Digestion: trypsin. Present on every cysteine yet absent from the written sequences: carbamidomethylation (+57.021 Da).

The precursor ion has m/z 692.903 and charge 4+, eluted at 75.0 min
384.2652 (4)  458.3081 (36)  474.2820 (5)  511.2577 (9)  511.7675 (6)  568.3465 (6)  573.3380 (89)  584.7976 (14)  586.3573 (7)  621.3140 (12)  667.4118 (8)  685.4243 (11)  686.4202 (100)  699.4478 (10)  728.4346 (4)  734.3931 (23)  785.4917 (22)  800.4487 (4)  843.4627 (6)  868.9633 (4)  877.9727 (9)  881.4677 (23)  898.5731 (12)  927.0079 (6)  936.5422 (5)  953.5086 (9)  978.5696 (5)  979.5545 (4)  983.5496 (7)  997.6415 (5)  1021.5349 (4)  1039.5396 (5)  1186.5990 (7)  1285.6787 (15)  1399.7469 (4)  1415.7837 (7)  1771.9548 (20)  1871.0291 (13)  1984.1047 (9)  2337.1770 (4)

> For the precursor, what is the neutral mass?
Take the m/z, subtract 1.00728, multiply what remains by 4, and you get 2767.583 Da.

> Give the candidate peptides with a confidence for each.
NAIHANLFASFVLKASSVLVIDGLLR (99%)

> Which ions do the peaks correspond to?
y3-NH3 384.2652; y4 458.3081; b10-H2O²⁺ 511.2577; y5 573.3380; b11-H2O²⁺ 584.7976; y11²⁺ 586.3573; b6 621.3140; y6 686.4202; b7 734.3931; y7 785.4917; b17-NH3²⁺ 877.9727; b8 881.4677; y8 898.5731; b18-H2O²⁺ 927.0079; b19-H2O²⁺ 983.5496; y9 997.6415; b10-H2O 1021.5349; b10 1039.5396; b11 1186.5990; b12 1285.6787; b17 1771.9548; b18 1871.0291; b19 1984.1047